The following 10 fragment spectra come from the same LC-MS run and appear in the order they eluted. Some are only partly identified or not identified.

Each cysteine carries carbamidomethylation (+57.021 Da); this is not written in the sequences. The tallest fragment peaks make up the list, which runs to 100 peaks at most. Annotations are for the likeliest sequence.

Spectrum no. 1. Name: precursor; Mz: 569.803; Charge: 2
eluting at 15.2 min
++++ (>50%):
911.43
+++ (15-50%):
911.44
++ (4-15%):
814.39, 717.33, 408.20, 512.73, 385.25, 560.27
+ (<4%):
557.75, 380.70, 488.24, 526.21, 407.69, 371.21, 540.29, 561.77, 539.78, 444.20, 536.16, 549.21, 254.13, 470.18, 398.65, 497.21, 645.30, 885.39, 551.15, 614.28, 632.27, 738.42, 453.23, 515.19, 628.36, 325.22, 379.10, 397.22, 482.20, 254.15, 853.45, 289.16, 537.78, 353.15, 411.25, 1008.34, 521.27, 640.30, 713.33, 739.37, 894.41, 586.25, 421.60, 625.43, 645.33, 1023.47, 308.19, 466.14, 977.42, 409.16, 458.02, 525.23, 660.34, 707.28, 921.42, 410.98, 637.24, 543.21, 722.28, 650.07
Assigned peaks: 289.16 is y3 +GGR, 717.33 is y8, 814.39 is y9 +P, 407.69 is y9(2+), 911.43 is y10 +P, 325.22 is b3 +VKP, 894.41 is y10-17, 308.19 is b3-17
Ranking:
- VKPPAGGNEGGR | 90%
Molecular formula: C47H79N17O16; Monoisotopic mass: 1137.5891 Da; Bond coverage: 4 of 11; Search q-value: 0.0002; Order not fixed by the main ion series: V1-K2, A5-E9, G10-R12

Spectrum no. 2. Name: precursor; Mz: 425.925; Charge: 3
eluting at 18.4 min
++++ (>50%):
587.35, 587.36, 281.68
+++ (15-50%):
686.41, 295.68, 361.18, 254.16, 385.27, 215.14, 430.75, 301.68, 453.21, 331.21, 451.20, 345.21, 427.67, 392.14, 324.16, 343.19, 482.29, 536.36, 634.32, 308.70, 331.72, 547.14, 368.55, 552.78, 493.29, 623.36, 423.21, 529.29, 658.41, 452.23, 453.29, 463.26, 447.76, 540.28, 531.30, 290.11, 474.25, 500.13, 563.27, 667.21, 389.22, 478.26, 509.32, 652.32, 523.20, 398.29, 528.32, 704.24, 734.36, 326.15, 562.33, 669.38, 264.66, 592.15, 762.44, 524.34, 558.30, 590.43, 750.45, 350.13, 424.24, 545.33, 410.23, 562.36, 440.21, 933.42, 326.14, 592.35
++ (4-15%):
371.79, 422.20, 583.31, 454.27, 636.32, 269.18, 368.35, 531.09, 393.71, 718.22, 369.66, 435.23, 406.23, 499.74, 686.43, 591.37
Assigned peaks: 361.18 is y3 +EGR, 587.36 is y5 +LI, 686.43 is y6 +V, 447.76 is y8(2+) +AH, 453.29 is b4, 295.68 is b5(2+) +H, 345.21 is b6(2+) +V, 669.38 is y6-17
Ranking:
- RKPAHVLIEGR | 90%
Molecular formula: C56H98N20O14; Monoisotopic mass: 1274.7571 Da; Bond coverage: 5 of 10; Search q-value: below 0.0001; Order not fixed by the main ion series: R1-P3, E9-R11

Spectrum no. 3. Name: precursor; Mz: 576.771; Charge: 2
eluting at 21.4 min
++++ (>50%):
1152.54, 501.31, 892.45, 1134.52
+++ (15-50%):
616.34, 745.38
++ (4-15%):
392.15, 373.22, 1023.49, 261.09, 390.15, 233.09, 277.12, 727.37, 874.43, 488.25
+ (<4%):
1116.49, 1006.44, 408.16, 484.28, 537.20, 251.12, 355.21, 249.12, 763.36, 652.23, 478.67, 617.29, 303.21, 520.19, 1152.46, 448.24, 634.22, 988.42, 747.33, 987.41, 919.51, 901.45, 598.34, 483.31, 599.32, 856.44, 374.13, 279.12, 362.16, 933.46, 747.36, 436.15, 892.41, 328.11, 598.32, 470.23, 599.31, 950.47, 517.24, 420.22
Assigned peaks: 303.21 is y2 +RK, 501.31 is y4 +PT, 616.34 is y5 +D, 745.38 is y6 +E, 892.45 is y7 +F, 1023.49 is y8 +M, 261.09 is b2 +EM, 408.16 is b3 +F, 537.20 is b4 +E, 652.23 is b5 +D, 1006.44 is b8 +PTR, 483.31 is y4-18, 484.28 is y4-17, 599.32 is y5-17, 727.37 is y6-18, 390.15 is b3-18, 634.22 is b5-18, 988.42 is b8-18, 233.09 is a2, 1152.54 is precursor, 277.12 is int. FE, 279.12 is int. MF, 355.21 is int. PTR, 374.13 is int. FED-18, 392.15 is int. FED
Ranking:
- EMFEDPTRK | 99%
Molecular formula: C49H77N13O17S; Monoisotopic mass: 1151.5281 Da; Bond coverage: 7 of 8; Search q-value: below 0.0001; Order not fixed by the main ion series: P6-T7

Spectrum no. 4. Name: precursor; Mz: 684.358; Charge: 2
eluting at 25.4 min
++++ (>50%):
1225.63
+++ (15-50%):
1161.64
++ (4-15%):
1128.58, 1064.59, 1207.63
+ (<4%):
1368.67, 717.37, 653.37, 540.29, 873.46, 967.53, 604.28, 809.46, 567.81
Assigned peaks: 604.28 is y6, 717.37 is y7 +I, 873.46 is y9 +GV, 1128.58 is y12 +PGT, 1225.63 is y13 +P, 540.29 is y6-64, 653.37 is y7-64, 809.46 is y9-64, 967.53 is y11-64, 1064.59 is y12-64, 1161.64 is y13-64, 1207.63 is y13-18
Ranking:
- AAPPGTGVIAGGPM[Oxidation]R | 90%
Molecular formula: C58H98N18O18S; Monoisotopic mass: 1366.7027 Da; Bond coverage: 5 of 14; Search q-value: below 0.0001; Order not fixed by the main ion series: P4-T6, G7-V8, A10-R15

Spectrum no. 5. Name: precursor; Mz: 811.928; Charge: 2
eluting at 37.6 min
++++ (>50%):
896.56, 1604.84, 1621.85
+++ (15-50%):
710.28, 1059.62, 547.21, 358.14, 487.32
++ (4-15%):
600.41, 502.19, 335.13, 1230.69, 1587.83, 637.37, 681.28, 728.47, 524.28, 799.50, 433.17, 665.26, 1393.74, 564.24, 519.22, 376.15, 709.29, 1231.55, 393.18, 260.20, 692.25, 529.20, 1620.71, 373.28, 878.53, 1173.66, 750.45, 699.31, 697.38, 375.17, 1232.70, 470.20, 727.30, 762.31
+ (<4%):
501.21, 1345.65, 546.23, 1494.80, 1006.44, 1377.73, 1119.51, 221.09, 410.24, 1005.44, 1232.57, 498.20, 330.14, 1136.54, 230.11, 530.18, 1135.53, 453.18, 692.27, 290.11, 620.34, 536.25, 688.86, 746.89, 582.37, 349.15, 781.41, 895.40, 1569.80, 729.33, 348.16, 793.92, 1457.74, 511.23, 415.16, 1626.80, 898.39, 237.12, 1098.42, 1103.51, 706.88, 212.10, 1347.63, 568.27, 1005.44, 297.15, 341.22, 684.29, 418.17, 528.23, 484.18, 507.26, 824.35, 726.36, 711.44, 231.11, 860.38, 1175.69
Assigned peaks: 260.20 is y2 +LK, 373.28 is y3 +I, 487.32 is y4 +N, 600.41 is y5 +L, 728.47 is y6 +Q, 799.50 is y7 +A, 896.56 is y8 +P, 1059.62 is y9 +Y, 1173.66 is y10 +N, 1230.69 is y11 +G, 1393.74 is y12 +Y, 697.38 is y12(2+), 1494.80 is y13 +T, 230.11 is b2 +QT, 393.18 is b3 +Y, 564.24 is b5 +GN, 727.30 is b6 +Y, 824.35 is b7 +P, 895.40 is b8 +A, 1136.54 is b10 +QL, 711.44 is y6-17, 688.86 is y12-17(2+), 212.10 is b2-18, 375.17 is b3-18, 376.15 is b3-17, 433.17 is b4-17, 546.23 is b5-18, 547.21 is b5-17, 709.29 is b6-18, 710.28 is b6-17, 1005.44 is b9-18, 1119.51 is b10-17, 1232.57 is b11-18, 1345.65 is b12-18, 699.31 is a6, 221.09 is int. YG, 335.13 is int. YGN, 341.22 is int. LNI, 410.24 is int. PAQL, 498.20 is int. YGNY, 524.28 is int. PAQLN, 637.37 is int. PAQLNI
Ranking:
- QTYGNYPAQLNILK | 99%
Molecular formula: C74H115N19O22; Monoisotopic mass: 1621.8464 Da; Bond coverage: 12 of 13; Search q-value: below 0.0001; Order not fixed by the main ion series: L13-K14

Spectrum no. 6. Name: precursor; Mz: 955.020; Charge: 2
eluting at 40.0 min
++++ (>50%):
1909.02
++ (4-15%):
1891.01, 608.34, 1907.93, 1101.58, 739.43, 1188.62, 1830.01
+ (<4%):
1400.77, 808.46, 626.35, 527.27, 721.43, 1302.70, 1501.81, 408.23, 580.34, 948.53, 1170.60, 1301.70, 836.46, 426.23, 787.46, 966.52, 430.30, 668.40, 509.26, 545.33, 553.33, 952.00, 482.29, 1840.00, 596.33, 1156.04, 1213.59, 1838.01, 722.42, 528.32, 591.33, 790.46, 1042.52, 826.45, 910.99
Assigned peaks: 608.34 is y5, 721.43 is y6 +L, 808.46 is y7 +S, 1101.58 is b10, 1188.62 is b11 +S, 1301.70 is b12 +L, 790.46 is y7-18, 1170.60 is b11-18, 1909.02 is precursor, 1302.70 is b12 isotope
Ranking:
- LLAQIDKDFGSLDAFKK | 60%
- something unlisted | 40%

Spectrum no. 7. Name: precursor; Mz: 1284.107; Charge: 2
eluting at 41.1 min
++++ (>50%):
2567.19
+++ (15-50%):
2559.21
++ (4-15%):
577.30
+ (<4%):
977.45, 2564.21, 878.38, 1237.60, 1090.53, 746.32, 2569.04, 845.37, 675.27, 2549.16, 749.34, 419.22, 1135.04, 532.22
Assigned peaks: 419.22 is y5, 577.30 is y7 +SA, 749.34 is y9 +GD, 878.38 is y10 +E, 977.45 is y11 +V, 1090.53 is y12 +I, 1237.60 is y13 +F, 675.27 is b7, 746.32 is b8 +A, 845.37 is b9 +V, 2567.19 is precursor
Ranking:
- LADCAGSAVDGAELFIVEGDSAGGSAK | 90%
Molecular formula: C107H171N29O42S; Monoisotopic mass: 2566.1857 Da; Bond coverage: 10 of 26; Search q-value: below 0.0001; Order not fixed by the main ion series: L1-S7, D10-L14, G19-D20, S21-A22, G23-K27

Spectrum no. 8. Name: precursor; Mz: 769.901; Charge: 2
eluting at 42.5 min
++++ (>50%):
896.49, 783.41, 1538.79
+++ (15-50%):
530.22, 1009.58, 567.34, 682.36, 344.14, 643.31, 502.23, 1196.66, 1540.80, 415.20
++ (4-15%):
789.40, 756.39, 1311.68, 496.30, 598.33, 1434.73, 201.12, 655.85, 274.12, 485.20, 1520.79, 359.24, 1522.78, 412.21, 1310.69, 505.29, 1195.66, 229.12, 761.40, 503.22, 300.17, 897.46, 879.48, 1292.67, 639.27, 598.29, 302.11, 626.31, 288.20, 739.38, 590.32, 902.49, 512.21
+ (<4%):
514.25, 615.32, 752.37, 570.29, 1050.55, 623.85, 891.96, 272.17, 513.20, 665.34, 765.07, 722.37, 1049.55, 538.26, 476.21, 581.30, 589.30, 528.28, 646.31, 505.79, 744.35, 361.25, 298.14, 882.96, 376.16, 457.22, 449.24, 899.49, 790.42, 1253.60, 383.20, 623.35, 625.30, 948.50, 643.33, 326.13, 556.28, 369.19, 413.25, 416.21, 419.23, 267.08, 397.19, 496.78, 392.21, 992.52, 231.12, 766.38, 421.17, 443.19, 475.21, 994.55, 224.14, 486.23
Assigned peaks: 288.20 is y2 +LR, 359.24 is y3 +A, 496.30 is y4 +H, 567.34 is y5 +A, 682.36 is y6 +D, 783.41 is y7 +T, 392.21 is y7(2+), 896.49 is y8 +L, 1009.58 is y9 +L, 505.29 is y9(2+), 1195.66 is y10 +W, 598.33 is y10(2+), 1310.69 is y11 +D, 655.85 is y11(2+), 229.12 is b2 +DI, 344.14 is b3 +D, 530.22 is b4 +W, 643.31 is b5 +L, 756.39 is b6 +L, 626.31 is b11(2+), 665.34 is y6-17, 766.38 is y7-17, 383.20 is y7-18(2+), 879.48 is y8-17, 496.78 is y9-17(2+), 1292.67 is y11-18, 326.13 is b3-18, 625.30 is b5-18, 201.12 is a2, 502.23 is a4, 615.32 is a5, 761.40 is precursor-17(2+), 1538.79 is precursor, 272.17 is int. WL-28, 274.12 is int. DW-28, 300.17 is int. WL, 302.11 is int. DW, 413.25 is int. WLL, 415.20 is int. IDW, 528.28 is int. IDWL
Ranking:
- DIDWLLTDAHALR | 99%
Molecular formula: C69H107N19O21; Monoisotopic mass: 1537.7889 Da; Bond coverage: 10 of 12; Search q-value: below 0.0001; Order not fixed by the main ion series: D1-I2, L12-R13

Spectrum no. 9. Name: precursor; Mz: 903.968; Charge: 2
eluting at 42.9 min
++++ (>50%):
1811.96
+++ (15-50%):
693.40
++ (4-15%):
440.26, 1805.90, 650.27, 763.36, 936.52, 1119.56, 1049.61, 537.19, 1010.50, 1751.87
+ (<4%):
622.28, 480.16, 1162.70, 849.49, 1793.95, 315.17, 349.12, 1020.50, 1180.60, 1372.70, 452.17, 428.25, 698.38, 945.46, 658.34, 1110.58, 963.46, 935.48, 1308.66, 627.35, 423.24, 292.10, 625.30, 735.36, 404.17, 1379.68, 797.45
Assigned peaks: 625.30 is y4, 1010.50 is y8, 1180.60 is y10 +AV, 1308.66 is y11 +Q, 1379.68 is y12 +A, 315.17 is b3 +SLN, 428.25 is b4 +L, 627.35 is b6 +AQ, 698.38 is b7 +A, 797.45 is b8 +V
Ranking:
- SLNLAQAVSINAYEWK | 90%
Molecular formula: C82H127N21O25; Monoisotopic mass: 1805.9312 Da; Bond coverage: 7 of 15; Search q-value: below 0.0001; Order not fixed by the main ion series: S1-N3, S9-A12, Y13-K16

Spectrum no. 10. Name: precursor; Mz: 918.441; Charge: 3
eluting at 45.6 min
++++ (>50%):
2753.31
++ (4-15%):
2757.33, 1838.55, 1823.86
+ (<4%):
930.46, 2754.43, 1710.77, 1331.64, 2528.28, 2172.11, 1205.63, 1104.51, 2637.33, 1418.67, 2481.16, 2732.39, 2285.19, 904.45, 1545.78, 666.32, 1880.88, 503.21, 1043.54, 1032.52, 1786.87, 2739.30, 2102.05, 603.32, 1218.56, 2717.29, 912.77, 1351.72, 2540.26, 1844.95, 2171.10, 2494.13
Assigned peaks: 930.46 is y8, 1043.54 is y9 +L, 1786.87 is y15, 2481.16 is y21, 503.21 is b5, 1104.51 is b10, 1218.56 is b11 +N, 1331.64 is b12 +L, 666.32 is b12(2+), 1418.67 is b13 +S, 1710.77 is b15 +YE, 1823.86 is b16 +L, 1880.88 is b17 +G, 2494.13 is b22, 912.77 is precursor-17(3+), 2753.31 is precursor
Ranking:
- GSKDDFGFIHNLSYELGYTYGELK | 90%
Molecular formula: C127H181N29O40; Monoisotopic mass: 2752.3021 Da; Bond coverage: 11 of 23; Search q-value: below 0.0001; Order not fixed by the main ion series: G1-K3, F6-I9, Y14-E15, Y18-E22, L23-K24

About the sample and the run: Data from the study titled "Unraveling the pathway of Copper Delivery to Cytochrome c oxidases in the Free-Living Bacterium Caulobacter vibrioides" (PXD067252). The sample was sourced from Caulobacter vibrioides NA1000. Sample conditions: strain: NA1000; material: whole cells. Proteins were cut into peptides with trypsin. Run on timsTOF Pro.